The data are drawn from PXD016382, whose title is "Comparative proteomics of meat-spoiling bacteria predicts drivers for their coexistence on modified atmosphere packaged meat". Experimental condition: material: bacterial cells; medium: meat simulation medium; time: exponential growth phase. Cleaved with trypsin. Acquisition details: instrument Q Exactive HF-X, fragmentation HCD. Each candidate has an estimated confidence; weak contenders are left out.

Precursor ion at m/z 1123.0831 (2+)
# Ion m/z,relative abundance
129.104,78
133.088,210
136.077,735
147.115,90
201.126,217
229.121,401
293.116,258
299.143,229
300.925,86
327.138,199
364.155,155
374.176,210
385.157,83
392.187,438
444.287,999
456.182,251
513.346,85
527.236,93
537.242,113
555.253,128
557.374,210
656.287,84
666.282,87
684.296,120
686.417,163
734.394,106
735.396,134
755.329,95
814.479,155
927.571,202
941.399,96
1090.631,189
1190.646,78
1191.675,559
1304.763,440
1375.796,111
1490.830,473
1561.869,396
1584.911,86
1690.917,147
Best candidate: EVYYEAN[+0.9840]AITYLQELPSIK
P(correct): 0.99
PTMs: deamidation on N7 | Monoisotopic mass: 2244.1202 Da | Explained intensity: 88% | Protein: Aldehyde-alcohol dehydrogenase (adhE, A0AB35G039)
Ion assignments: y1 147.115 | y4 444.287 | y5 557.374 | y6 686.417 | y7 814.479 | y8 927.571 | y9 1090.631 | y10 1191.675 | y11 1304.763 | y12 1375.796 | y13 1490.830 | y14 1561.869 | y15 1690.917 | b2 229.121 | b3 392.187 | b4 555.253 | b5 684.296 | b6 755.329 | b8 941.399 | y1-H2O 129.104 | b3-H2O 374.176 | b4-H2O 537.242 | b5-H2O 666.282 | a2 201.126 | int(YE) 293.116 | int(YY-CO) 299.143 | int(YY) 327.138 | int(YEA) 364.155 | int(YYE) 456.182 | imm. Y 136.077